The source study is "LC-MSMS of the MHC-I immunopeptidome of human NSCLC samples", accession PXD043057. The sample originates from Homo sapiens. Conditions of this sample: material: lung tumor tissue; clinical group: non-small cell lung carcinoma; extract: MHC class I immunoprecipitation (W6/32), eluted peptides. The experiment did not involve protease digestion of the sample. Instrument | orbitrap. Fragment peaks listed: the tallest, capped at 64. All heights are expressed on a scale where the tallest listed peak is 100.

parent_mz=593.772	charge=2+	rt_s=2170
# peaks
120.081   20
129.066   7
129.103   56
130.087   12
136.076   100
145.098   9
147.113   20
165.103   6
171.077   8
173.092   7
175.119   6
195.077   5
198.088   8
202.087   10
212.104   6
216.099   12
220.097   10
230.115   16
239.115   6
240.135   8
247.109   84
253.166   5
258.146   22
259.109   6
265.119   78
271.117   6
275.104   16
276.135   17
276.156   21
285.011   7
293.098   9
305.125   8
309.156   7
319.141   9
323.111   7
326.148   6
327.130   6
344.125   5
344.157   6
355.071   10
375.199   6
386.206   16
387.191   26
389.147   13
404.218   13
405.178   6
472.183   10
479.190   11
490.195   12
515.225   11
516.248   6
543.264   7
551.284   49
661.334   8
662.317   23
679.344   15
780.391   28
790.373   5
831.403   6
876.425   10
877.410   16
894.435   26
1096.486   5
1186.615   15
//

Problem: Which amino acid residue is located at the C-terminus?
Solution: Residue: lysine (K).

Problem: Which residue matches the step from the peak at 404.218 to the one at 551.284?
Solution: They sit 147.066 apart, and that matches phenylalanine (F) (residue mass 147.068).

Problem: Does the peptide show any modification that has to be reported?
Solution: No.

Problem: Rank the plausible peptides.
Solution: {"EYNTQFQEK": "very strong"}

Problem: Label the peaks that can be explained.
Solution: y1 (147.113) | y2 (276.156) | y3 (404.218) | y4 (551.284) | y5 (679.344) | y6 (780.391) | y7 (894.435) | y1-18 (129.103) | y1-17 (130.087) | y2-18 (258.146) | y3-18 (386.206) | y3-17 (387.191) | y5-18 (661.334) | y5-17 (662.317) | y7-18 (876.425) | y7-17 (877.410) | b2-18 (275.104) | b3-18 (389.147) | b4-18 (490.195) | a2 (265.119) | int. NT-18 (198.088) | int. TQ-18 (212.104) | int. NT (216.099) | int. TQ (230.115) | int. QF (276.135) | int. NTQ-18 (326.148) | int. NTQ (344.157) | int. FQE (405.178) | F immonium (120.081) | Y immonium (136.076)

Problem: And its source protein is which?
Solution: Phosphatidylinositol 3-kinase regulatory subunit alpha (PIK3R1, P27986), residues 451 to 459.

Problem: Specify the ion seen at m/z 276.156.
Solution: The signal at m/z 276.156 corresponds to y2, namely the last 2 residues (EK), charge 1+.

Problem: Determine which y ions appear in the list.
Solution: y1, y2, y3, y4, y5, y6 and y7.

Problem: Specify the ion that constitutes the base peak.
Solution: m/z 136.076 = Y immonium; the immonium ion of tyrosine.